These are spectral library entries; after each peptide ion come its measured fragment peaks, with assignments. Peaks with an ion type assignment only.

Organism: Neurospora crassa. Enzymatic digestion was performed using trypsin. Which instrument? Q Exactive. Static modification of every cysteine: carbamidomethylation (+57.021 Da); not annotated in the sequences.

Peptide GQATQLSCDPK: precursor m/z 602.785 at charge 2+
1) MZ:101.072 ab:7 id:imm(Q)
2) MZ:129.103 ab:100 id:y1-H2O
3) MZ:130.087 ab:4 id:y1-NH3
4) MZ:133.044 ab:2 id:imm(C(cam))
5) MZ:147.113 ab:8 id:y1
6) MZ:158.093 ab:5 id:a2
7) MZ:169.061 ab:17 id:b2-NH3
8) MZ:186.088 ab:30 id:b2
9) MZ:226.155 ab:7 id:y2-H2O
10) MZ:240.098 ab:4 id:b3-NH3
11) MZ:244.166 ab:53 id:y2
12) MZ:257.125 ab:9 id:b3
13) MZ:283.140 ab:5 id:int. QAT-H2O
14) MZ:301.153 ab:2 id:int. QAT
15) MZ:363.099 ab:4 id:int. SCD
16) MZ:476.183 ab:4 id:int. LSCD
17) MZ:519.223 ab:2 id:y4
18) MZ:606.256 ab:13 id:y5
19) MZ:701.332 ab:2 id:y6-H2O
20) MZ:719.346 ab:22 id:y6
21) MZ:847.393 ab:2 id:y7
22) MZ:948.440 ab:4 id:y8
Match probability: 0.99

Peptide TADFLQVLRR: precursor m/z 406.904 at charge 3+
1) MZ:101.072 ab:31 id:imm(Q)
2) MZ:112.087 ab:8 id:imm(R-NH3)
3) MZ:120.081 ab:49 id:imm(F)
4) MZ:145.098 ab:100 id:a2
5) MZ:155.083 ab:3 id:b2-H2O
6) MZ:158.093 ab:2 id:y1-NH3
7) MZ:159.077 ab:3 id:int. AD-CO
8) MZ:173.093 ab:24 id:b2
9) MZ:175.119 ab:55 id:y1
10) MZ:187.072 ab:2 id:int. AD
11) MZ:233.166 ab:14 id:int. FL-CO
12) MZ:235.108 ab:37 id:int. DF-CO
13) MZ:242.150 ab:3 id:int. LQ
14) MZ:261.161 ab:2 id:int. FL
15) MZ:263.103 ab:22 id:int. DF
16) MZ:288.120 ab:2 id:b3
17) MZ:314.195 ab:3 id:y2-NH3
18) MZ:334.139 ab:6 id:int. ADF
19) MZ:336.220 ab:5 id:y5²⁺
20) MZ:341.221 ab:3 id:int. LQV
21) MZ:376.188 ab:6 id:int. DFL
22) MZ:392.761 ab:16 id:y6²⁺
23) MZ:427.278 ab:11 id:y3-NH3
24) MZ:444.302 ab:3 id:y3
25) MZ:457.784 ab:2 id:y7-NH3²⁺
26) MZ:466.297 ab:64 id:y7²⁺
27) MZ:497.320 ab:2 id:int. QVLR
28) MZ:514.804 ab:2 id:y8-H2O²⁺
29) MZ:523.811 ab:54 id:y8²⁺
30) MZ:526.349 ab:20 id:y4-NH3
31) MZ:543.370 ab:5 id:y4
32) MZ:559.327 ab:23 id:y9²⁺
33) MZ:654.405 ab:25 id:y5-NH3
34) MZ:671.432 ab:6 id:y5
35) MZ:767.489 ab:10 id:y6-NH3
Match probability: 0.99